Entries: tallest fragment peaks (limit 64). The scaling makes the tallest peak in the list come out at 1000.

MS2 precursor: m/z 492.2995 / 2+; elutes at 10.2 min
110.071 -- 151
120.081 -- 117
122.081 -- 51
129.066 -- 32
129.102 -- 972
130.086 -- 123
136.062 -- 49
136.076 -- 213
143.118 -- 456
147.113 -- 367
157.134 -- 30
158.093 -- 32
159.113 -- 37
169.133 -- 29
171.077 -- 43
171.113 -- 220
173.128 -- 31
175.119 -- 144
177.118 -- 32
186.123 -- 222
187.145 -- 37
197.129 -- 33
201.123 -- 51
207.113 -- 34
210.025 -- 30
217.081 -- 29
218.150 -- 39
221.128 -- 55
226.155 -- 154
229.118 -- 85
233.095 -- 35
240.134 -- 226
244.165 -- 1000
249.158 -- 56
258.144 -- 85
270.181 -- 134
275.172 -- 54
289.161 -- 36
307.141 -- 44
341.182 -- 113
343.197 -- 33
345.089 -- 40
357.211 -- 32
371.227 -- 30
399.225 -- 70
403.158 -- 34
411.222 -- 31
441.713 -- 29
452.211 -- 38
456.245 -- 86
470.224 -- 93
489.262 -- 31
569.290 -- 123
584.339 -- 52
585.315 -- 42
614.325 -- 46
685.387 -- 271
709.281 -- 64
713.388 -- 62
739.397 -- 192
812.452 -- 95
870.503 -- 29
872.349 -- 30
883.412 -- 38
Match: IGKPVVDGAK (99%)
Modified residues: none; Elemental formula: C44H78N12O13; Theoretical neutral mass: 982.5811 Da; Error: +3.4 ppm; Backbone bonds with an ion: 7 of 9; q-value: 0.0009; Precursor neutral mass: 982.584 Da; Order taken from the database: P4-V5, V6-D7
Peak annotations:
147.11: y_1
218.15: y_2
275.17: y_3
489.26: y_5
685.39: y_7
343.20: y_7 2+
870.50: y_9
171.11: b_2
129.10: y_1-H2O
130.09: y_1-NH3
201.12: y_2-NH3
258.14: y_3-NH3
143.12: a_2
411.22: internal PVVD
Probable co-eluting peptide: GIVEKPDPK (2+), giving y_2 244.17, b_3 270.18, b_4 399.23, y_4 456.25, y_5 584.34, b_7 739.40, y_7 812.45

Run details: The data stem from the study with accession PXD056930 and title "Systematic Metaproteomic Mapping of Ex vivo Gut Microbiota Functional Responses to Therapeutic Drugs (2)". The sample: organism: human gut metagenome; material: feces (ex vivo cultured gut microbiota). Digested with trypsin. Run on Orbitrap Exploris 480, fragmented with HCD.